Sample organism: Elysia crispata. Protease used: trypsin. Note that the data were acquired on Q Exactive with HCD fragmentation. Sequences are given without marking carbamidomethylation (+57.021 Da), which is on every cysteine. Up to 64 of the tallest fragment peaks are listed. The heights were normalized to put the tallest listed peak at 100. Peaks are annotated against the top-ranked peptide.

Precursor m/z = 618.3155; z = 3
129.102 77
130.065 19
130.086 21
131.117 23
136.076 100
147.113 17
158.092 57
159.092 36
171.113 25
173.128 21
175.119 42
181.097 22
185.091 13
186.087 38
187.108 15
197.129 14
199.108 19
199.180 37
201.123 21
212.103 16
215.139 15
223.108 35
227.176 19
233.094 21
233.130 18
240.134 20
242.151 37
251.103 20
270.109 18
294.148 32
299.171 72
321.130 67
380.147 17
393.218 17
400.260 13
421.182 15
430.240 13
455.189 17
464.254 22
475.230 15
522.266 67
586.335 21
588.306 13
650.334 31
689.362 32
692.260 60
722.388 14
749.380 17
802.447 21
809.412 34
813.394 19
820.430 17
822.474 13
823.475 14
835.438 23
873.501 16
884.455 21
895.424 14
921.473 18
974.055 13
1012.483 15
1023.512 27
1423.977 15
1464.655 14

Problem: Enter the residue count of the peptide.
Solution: 17 residues long.

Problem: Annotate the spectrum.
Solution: y1+ (147.113), y2+ (294.148), y3+ (393.218), y4+ (464.254), y5+ (650.334), y6+ (813.394), b2+ (186.087), b3+ (299.171), y1-H2O+ (129.102), y1-NH3+ (130.086), y5-CH4SO+ (586.335), y7-CH4SO+ (820.430), b11-NH3+ (1023.512), a2+ (158.092), Imm-Y (136.076), Imm-W (159.092)

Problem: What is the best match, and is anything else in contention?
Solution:
* NAILQSGSPTAYWAVM(ox)K	confident

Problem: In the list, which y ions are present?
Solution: y1, y2, y3, y4, y5 and y6.

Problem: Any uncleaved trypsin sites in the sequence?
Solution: No site was missed.

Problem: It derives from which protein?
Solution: Carboxylesterase type B domain-containing protein (RRG08_015707, A0AAE1EGD1), residues 266 to 282.